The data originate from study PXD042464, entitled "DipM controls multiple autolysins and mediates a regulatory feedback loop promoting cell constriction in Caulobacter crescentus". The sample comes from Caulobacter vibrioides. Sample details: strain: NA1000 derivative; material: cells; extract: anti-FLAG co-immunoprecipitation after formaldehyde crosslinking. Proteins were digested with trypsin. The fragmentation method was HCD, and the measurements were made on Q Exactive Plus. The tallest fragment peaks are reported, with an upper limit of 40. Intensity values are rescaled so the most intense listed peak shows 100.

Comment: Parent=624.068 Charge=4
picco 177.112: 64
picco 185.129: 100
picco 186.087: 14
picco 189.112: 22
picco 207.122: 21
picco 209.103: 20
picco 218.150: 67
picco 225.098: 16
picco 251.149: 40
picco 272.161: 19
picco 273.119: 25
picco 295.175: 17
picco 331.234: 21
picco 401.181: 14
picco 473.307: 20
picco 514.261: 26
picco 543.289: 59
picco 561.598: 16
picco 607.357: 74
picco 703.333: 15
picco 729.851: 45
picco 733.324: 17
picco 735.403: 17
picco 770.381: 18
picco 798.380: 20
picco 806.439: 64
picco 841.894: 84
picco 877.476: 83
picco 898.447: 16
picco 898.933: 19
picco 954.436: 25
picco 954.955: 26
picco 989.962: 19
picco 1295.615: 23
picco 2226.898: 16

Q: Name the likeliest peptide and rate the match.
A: LASGQQLISHGSGGDAHAAFDAALAK
Estimated probability: 0.99

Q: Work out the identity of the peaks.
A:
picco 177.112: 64 unassigned
picco 185.129: 100 b2
picco 186.087: 14 int GQ
picco 189.112: 22 unassigned
picco 207.122: 21 unassigned
picco 209.103: 20 int AH
picco 218.150: 67 y2
picco 225.098: 16 int SH
picco 251.149: 40 unassigned
picco 272.161: 19 b3
picco 273.119: 25 int SGQ
picco 295.175: 17 unassigned
picco 331.234: 21 y3
picco 401.181: 14 unassigned
picco 473.307: 20 y5
picco 514.261: 26 unassigned
picco 543.289: 59 y11^2+
picco 561.598: 16 y18^3+
picco 607.357: 74 unassigned
picco 703.333: 15 unassigned
picco 729.851: 45 y16^2+
picco 733.324: 17 unassigned
picco 735.403: 17 y7
picco 770.381: 18 y24^3+
picco 798.380: 20 y17^2+
picco 806.439: 64 y8
picco 841.894: 84 y18^2+
picco 877.476: 83 y9
picco 898.447: 16 y19^2+
picco 898.933: 19 unassigned
picco 954.436: 25 unassigned
picco 954.955: 26 unassigned
picco 989.962: 19 unassigned
picco 1295.615: 23 unassigned
picco 2226.898: 16 unassigned

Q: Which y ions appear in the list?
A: y2, y3, y5, y7, y8, y9, y11, y16, y17, y18, y19 and y24.